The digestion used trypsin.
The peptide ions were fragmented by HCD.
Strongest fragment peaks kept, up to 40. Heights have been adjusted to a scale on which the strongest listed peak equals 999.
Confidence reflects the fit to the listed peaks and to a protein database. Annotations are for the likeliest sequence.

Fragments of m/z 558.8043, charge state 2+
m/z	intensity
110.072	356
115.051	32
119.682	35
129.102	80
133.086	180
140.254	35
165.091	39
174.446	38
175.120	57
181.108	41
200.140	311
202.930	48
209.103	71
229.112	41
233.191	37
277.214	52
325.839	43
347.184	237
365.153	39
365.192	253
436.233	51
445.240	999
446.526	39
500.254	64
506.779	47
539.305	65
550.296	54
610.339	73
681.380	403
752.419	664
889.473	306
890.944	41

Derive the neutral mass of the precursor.
1115.594 Da, the result of (m/z minus 1.00728) times 2.

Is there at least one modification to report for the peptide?
None.

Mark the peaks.
175.120: y1 +R
539.305: y4 +HQV
610.339: y5 +A
681.380: y6 +A
752.419: y7 +A
889.473: y8 +H
445.240: y8^2+
365.192: b3 +NIH
436.233: b4 +A
347.184: b3-H2O
200.140: a2
550.296: prec-NH3^2+
181.108: int. HA-CO
209.103: int. HA
110.072: immonium H

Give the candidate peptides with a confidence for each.
NIHAAAHQVR
Confidence in the match: 0.99
Not ruled out: none close